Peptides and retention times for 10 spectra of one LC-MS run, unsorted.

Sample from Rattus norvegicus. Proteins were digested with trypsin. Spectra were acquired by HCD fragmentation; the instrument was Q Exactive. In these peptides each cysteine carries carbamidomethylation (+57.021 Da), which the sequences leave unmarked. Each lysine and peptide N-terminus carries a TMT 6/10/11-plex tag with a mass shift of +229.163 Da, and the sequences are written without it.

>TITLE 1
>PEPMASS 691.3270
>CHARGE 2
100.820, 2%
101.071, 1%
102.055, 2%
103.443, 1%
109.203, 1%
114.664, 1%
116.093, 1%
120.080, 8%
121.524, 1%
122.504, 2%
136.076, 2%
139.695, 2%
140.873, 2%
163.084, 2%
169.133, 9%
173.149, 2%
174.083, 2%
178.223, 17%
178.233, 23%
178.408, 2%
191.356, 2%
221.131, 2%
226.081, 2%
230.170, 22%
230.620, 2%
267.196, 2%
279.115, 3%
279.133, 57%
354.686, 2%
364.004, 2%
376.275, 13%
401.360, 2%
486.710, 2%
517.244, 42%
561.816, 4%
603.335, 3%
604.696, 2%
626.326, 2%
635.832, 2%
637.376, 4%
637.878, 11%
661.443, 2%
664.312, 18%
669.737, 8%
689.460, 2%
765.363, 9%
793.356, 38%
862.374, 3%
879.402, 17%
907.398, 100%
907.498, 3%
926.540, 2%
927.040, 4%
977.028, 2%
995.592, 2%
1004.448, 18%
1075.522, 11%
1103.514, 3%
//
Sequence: DGDFENPVPY - almost certain, 98%
Interpreted peaks: 907.398 -> b6; 279.133 -> y2; 517.244 -> b3; 793.356 -> b5; 230.170 -> whole tag; 664.312 -> b4; 1004.448 -> b7; 879.402 -> a6; 1075.522 -> a8; 765.363 -> a5; 120.080 -> immonium F; 1103.514 -> b8; 102.055 -> immonium E; 136.076 -> immonium Y
Eluted at 44.9 min

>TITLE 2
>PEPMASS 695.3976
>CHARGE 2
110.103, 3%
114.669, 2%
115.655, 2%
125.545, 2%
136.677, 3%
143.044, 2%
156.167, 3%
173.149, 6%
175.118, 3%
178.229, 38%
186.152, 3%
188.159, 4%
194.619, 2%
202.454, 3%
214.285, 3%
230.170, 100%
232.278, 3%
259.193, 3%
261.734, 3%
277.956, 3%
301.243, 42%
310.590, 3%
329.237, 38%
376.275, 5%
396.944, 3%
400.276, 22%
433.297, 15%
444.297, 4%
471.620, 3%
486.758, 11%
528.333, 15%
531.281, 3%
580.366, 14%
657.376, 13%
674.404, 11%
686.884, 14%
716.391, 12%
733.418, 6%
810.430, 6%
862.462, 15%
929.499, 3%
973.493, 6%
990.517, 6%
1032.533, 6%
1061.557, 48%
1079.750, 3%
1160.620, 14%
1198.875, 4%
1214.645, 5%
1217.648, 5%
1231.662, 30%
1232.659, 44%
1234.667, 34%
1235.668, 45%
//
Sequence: VAQEH[+15.9949]FGK - highly likely, 90%
Interpreted peaks: 230.170 -> whole tag; 1061.557 -> y7; 301.243 -> a1; 329.237 -> b1; 400.276 -> b2; 862.462 -> y5; 528.333 -> b3; 433.297 -> y2; 686.884 -> prec-17^2; 580.366 -> y3; 657.376 -> b4; 716.391 -> y4-17; 486.758 -> y6-18^2; 810.430 -> b5; 973.493 -> y6-17; 990.517 -> y6; 733.418 -> y4; 376.275 -> y1; 531.281 -> y7^2
Eluted at 32.2 min

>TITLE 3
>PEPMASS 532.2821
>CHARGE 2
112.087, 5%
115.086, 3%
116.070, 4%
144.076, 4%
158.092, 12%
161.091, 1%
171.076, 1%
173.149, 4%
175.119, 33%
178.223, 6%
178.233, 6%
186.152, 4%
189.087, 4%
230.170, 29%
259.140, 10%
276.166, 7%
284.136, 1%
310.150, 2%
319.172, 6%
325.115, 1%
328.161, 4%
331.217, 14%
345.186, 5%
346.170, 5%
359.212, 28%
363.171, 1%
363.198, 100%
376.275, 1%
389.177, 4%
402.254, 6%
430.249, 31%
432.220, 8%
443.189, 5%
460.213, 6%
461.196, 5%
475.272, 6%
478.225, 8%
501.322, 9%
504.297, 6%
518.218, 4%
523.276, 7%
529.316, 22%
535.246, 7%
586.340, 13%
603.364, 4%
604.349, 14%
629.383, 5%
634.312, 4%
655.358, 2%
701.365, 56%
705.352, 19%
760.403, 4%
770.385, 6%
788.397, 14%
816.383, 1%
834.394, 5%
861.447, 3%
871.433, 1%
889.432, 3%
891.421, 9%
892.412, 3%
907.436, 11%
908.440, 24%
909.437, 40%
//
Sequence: EAVGN[+0.9840]STR - almost certain, 99%
Interpreted peaks: 363.198 -> y3; 701.365 -> b5; 175.119 -> y1; 430.249 -> b2; 230.170 -> whole tag; 359.212 -> b1; 529.316 -> b3; 705.352 -> y7; 331.217 -> a1; 788.397 -> b6; 586.340 -> b4; 158.092 -> y1-17; 259.140 -> y2-17; 501.322 -> a3; 478.225 -> y4; 523.276 -> prec-18^2; 276.166 -> y2; 535.246 -> y5; 402.254 -> a2; 460.213 -> y4-18; 770.385 -> b6-18; 346.170 -> y3-17; 345.186 -> y3-18; 461.196 -> y4-17; 112.087 -> immonium R-17; 189.087 -> ST internal; 760.403 -> a6; 518.218 -> y5-17; 634.312 -> y6; 161.091 -> ST-28 internal; 171.076 -> ST-18 internal; 871.433 -> b7-18
Eluted at 16.1 min

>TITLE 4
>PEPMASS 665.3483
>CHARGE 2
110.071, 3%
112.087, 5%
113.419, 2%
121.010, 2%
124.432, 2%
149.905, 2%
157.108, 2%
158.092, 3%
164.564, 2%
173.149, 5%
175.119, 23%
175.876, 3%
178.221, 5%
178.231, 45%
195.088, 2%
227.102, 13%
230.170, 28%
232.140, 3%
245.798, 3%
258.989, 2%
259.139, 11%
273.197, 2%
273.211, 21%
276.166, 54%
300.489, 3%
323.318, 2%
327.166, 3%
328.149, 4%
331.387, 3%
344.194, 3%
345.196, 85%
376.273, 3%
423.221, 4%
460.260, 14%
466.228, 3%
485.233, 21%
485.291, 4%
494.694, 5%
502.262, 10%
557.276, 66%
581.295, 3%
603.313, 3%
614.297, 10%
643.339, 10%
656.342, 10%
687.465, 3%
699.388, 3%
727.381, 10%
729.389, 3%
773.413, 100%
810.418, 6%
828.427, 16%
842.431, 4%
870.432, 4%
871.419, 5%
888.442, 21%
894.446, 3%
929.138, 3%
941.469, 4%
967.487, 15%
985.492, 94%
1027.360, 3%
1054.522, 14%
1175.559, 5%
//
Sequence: DPN[+0.9840]GLTPETR - almost certain, 99%
Interpreted peaks: 773.413 -> y7; 985.492 -> y9; 345.196 -> b1; 557.276 -> b3; 276.166 -> y2; 230.170 -> whole tag; 175.119 -> y1; 888.442 -> y8; 485.233 -> y4-17; 828.427 -> b6; 967.487 -> y9-18; 1054.522 -> b8; 227.102 -> PE internal; 259.139 -> y2-17; 502.262 -> y4; 656.342 -> prec-18^2; 614.297 -> b4; 727.381 -> b5; 810.418 -> b6-18; 112.087 -> immonium R-17; 871.419 -> y8-17; 328.149 -> TPE internal; 870.432 -> y8-18; 603.313 -> y5; 699.388 -> a5; 158.092 -> y1-17; 581.295 -> PN[+0.9840]GLTP internal; 157.108 -> y1-18
Eluted at 24.9 min

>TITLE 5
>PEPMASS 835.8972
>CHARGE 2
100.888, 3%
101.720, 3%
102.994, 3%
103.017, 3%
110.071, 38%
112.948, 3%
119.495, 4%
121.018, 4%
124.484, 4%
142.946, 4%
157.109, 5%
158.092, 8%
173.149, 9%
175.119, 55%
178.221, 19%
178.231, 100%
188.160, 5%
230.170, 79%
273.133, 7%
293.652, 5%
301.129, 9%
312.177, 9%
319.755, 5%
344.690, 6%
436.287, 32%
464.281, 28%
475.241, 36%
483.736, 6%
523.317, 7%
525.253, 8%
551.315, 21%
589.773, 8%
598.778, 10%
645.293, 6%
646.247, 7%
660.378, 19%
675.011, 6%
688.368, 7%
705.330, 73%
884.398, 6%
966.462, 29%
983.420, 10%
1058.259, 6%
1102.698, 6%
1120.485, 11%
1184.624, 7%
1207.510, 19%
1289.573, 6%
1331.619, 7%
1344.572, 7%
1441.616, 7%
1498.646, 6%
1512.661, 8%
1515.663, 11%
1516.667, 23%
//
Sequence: PHSHYDTEYHR - almost certain, 99%
Interpreted peaks: 230.170 -> whole tag; 705.330 -> y5; 175.119 -> y1; 110.071 -> immonium H; 475.241 -> y3; 436.287 -> a2; 966.462 -> b6; 464.281 -> b2; 551.315 -> b3; 660.378 -> a4; 1207.510 -> y9; 1120.485 -> y8; 598.778 -> b8^2; 983.420 -> y7; 312.177 -> y2; 301.129 -> HY internal; 158.092 -> y1-17; 525.253 -> b7-18^2; 589.773 -> b8-18^2; 523.317 -> a3; 273.133 -> HY-28 internal; 688.368 -> b4; 1344.572 -> y10; 483.736 -> b6^2; 157.109 -> y1-18
Eluted at 14.7 min

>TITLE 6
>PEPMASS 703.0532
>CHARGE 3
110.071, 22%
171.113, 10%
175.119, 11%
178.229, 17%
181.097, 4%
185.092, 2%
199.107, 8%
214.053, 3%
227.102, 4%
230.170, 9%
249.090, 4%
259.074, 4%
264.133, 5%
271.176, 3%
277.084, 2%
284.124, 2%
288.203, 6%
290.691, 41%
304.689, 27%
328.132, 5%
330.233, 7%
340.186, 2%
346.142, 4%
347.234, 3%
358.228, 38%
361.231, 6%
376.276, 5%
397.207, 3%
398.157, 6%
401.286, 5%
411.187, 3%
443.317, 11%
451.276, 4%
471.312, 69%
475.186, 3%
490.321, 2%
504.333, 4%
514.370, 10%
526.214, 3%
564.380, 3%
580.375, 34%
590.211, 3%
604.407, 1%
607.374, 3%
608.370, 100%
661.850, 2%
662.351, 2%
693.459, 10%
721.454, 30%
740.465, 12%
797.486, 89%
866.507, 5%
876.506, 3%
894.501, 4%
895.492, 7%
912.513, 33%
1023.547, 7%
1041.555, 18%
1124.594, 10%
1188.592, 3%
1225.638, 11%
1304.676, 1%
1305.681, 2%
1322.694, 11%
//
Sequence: QLHIPTM[+15.9949]EN[+0.9840]GPELILR - highly likely, 95%
Interpreted peaks: 608.370 -> b3; 797.486 -> y7; 471.312 -> b2; 358.228 -> b1; 580.375 -> a3; 912.513 -> y8; 721.454 -> b4; 304.689 -> b3^2; 110.071 -> immonium H; 1041.555 -> y9; 740.465 -> y6; 175.119 -> y1; 443.317 -> a2; 1225.638 -> y11-64; 1322.694 -> y12-64; 693.459 -> a4; 1124.594 -> y10-64; 171.113 -> PT-28 internal; 514.370 -> y4; 230.170 -> whole tag; 199.107 -> PT internal; 330.233 -> a1; 895.492 -> y8-17; 1023.547 -> y9-18; 361.231 -> b4^2; 288.203 -> y2; 401.286 -> y3; 328.132 -> PTM[+15.9949]-18 internal; 249.090 -> TM[+15.9949] internal; 181.097 -> PT-18 internal; 346.142 -> PTM[+15.9949] internal; 259.074 -> M[+15.9949]E-18 internal; 894.501 -> y8-18; 451.276 -> b6-18^2; 227.102 -> PE internal; 590.211 -> PTM[+15.9949]EN[+0.9840] internal; 1188.592 -> y10; 475.186 -> PTM[+15.9949]E internal; 397.207 -> GPEL internal; 271.176 -> y2-17; 340.186 -> PEL internal; 284.124 -> GPE internal; 277.084 -> M[+15.9949]E internal
Eluted at 50.0 min

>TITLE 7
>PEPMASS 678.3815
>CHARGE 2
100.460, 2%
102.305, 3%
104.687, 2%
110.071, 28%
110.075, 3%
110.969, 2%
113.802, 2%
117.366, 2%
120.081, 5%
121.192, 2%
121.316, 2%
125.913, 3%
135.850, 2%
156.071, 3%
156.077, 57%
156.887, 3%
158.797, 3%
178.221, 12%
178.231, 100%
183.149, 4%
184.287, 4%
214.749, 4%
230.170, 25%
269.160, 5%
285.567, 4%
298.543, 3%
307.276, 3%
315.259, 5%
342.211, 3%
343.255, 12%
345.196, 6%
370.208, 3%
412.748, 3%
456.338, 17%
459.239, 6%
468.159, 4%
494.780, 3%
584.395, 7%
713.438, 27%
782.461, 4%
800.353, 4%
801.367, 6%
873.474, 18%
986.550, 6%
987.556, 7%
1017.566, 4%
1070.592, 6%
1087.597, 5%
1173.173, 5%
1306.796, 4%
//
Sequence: LLQECLTLH - almost certain, 99%
Interpreted peaks: 156.077 -> y1; 110.071 -> immonium H; 713.438 -> b4; 230.170 -> whole tag; 873.474 -> b5; 456.338 -> b2; 343.255 -> b1; 987.556 -> b6 iso1; 584.395 -> b3; 986.550 -> b6; 269.160 -> y2; 315.259 -> a1; 1087.597 -> b7; 370.208 -> y3
Eluted at 49.9 min

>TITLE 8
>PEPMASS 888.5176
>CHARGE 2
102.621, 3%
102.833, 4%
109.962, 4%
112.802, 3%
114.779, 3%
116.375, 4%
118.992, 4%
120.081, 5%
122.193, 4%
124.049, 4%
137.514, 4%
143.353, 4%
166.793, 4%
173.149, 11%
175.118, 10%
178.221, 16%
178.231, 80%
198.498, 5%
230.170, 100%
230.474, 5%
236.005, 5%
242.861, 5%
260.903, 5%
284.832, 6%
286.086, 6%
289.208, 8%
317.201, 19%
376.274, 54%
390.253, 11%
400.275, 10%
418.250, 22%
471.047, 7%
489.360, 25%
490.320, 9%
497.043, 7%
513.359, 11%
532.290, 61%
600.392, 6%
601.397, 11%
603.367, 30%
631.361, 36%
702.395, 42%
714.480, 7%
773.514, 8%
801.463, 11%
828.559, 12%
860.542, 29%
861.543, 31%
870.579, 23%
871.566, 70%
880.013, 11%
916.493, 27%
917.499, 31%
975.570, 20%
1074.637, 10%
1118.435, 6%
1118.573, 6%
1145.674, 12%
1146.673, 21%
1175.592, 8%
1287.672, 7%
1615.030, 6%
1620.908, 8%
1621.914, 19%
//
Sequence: STNVAVDSGGGLLK - almost certain, 99%
Interpreted peaks: 230.170 -> whole tag; 532.290 -> b3; 376.274 -> y1; 702.395 -> b5; 631.361 -> b4; 917.499 -> b7 iso1; 861.543 -> y7 iso1; 603.367 -> a4; 860.542 -> y7; 916.493 -> b7; 489.360 -> y2; 418.250 -> b2; 975.570 -> y8; 317.201 -> b1; 1145.674 -> y10; 390.253 -> a2; 880.013 -> prec-17^2; 801.463 -> b6; 1074.637 -> y9; 289.208 -> a1; 773.514 -> y6; 1287.672 -> b12
Eluted at 41.9 min

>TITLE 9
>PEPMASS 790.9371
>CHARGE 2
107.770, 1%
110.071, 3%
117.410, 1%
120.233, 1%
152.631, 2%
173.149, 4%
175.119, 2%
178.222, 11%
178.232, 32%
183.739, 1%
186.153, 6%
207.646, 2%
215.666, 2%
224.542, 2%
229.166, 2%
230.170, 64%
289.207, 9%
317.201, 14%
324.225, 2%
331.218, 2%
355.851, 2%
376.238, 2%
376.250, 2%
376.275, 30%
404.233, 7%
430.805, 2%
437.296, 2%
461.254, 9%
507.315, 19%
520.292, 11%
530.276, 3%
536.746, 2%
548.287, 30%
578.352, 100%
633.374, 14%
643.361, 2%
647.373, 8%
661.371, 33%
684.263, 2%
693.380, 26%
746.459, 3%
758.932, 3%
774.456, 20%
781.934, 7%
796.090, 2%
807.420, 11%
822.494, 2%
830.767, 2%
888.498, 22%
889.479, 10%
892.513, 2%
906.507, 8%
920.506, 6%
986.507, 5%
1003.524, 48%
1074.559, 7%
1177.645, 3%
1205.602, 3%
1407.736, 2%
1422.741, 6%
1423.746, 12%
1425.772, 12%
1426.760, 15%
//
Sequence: SSGSLLNN[+0.9840]AMK - almost certain, 99%
Interpreted peaks: 578.352 -> y3; 230.170 -> whole tag; 1003.524 -> b8; 661.371 -> b5; 548.287 -> b4; 376.275 -> y1; 693.380 -> y4; 888.498 -> b7; 774.456 -> b6; 507.315 -> y2; 317.201 -> b1; 633.374 -> a5; 807.420 -> y5; 520.292 -> a4; 461.254 -> b3; 289.207 -> a1; 1074.559 -> b9; 404.233 -> b2; 781.934 -> prec-18^2; 920.506 -> y6; 986.507 -> b8-17; 530.276 -> b4-18; 746.459 -> a6; 1205.602 -> b10; 1177.645 -> y9; 643.361 -> b5-18; 376.238 -> a2
Eluted at 39.3 min

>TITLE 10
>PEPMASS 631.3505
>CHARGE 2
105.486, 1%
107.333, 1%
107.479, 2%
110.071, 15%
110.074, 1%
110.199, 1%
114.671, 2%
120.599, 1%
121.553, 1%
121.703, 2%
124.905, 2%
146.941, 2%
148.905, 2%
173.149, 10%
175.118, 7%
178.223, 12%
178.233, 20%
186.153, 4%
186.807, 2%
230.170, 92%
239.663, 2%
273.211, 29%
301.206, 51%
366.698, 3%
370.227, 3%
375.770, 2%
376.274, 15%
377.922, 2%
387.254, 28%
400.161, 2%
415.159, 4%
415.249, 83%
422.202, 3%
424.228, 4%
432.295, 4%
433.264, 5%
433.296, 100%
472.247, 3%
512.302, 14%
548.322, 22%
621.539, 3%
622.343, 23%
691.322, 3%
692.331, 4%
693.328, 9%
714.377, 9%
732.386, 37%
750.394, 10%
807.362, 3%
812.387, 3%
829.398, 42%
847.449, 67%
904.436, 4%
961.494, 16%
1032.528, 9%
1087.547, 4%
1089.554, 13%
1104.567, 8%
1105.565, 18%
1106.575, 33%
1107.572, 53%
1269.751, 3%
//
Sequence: ANPW[+15.9949]DGK - highly likely, 90%
Interpreted peaks: 433.296 -> y2; 230.170 -> whole tag; 415.249 -> b2; 847.449 -> y5; 301.206 -> b1; 829.398 -> b5; 732.386 -> y4-18; 273.211 -> a1; 387.254 -> a2; 622.343 -> prec-18^2; 548.322 -> y3; 961.494 -> y6; 376.274 -> y1; 512.302 -> b3; 750.394 -> y4; 714.377 -> b4; 415.159 -> PW[+15.9949]D internal; 424.228 -> y5^2; 366.698 -> y4-18^2; 472.247 -> y6-18^2
Eluted at 22.9 min